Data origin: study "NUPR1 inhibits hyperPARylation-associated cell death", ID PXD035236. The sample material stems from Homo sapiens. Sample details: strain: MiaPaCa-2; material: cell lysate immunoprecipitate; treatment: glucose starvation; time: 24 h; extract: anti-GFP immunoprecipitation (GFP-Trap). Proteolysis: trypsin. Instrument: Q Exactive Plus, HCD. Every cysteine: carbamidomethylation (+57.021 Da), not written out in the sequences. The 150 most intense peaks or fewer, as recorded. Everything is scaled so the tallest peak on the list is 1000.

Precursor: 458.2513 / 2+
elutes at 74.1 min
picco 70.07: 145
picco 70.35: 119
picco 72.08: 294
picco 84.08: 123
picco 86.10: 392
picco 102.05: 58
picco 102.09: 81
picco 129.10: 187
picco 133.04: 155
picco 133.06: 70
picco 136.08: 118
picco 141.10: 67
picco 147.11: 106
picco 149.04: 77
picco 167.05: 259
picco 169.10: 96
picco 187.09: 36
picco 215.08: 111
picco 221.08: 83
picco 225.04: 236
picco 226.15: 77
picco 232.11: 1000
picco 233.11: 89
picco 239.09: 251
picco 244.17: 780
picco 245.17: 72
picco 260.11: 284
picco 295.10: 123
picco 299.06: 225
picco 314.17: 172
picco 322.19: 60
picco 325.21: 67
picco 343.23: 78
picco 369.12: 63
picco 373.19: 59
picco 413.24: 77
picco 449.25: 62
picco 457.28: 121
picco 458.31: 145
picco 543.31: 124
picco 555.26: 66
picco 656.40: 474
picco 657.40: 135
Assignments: 70.07 = imm(P), 72.08 = imm(V), 84.08 = imm(K-NH3), 86.10 = imm(L/I), 102.05 = imm(E), 129.10 = y1-H2O, 133.04 = a1, 147.11 = y1, 226.15 = y2-H2O, 232.11 = a2, 233.11 = a2+i, 244.17 = y2, 245.17 = y2+i, 260.11 = b2, 314.17 = internal LAE, 343.23 = y3, 373.19 = b3, 413.24 = internal VLAE, 449.25 = precursor-H2O^2, 543.31 = y5, 555.26 = b5-H2O, 656.40 = y6, 657.40 = y6+i
Peptide call: CVLAEVPK
Chance of being right: 0.99
PTMs: only the fixed ones; Elemental formula: C40H70N10O12S; Calculated mass: 914.4895 Da; Error: -1.6 ppm; Precursor neutral mass: 914.488 Da; Residues whose order the peaks leave open: C1-V2, A4-E5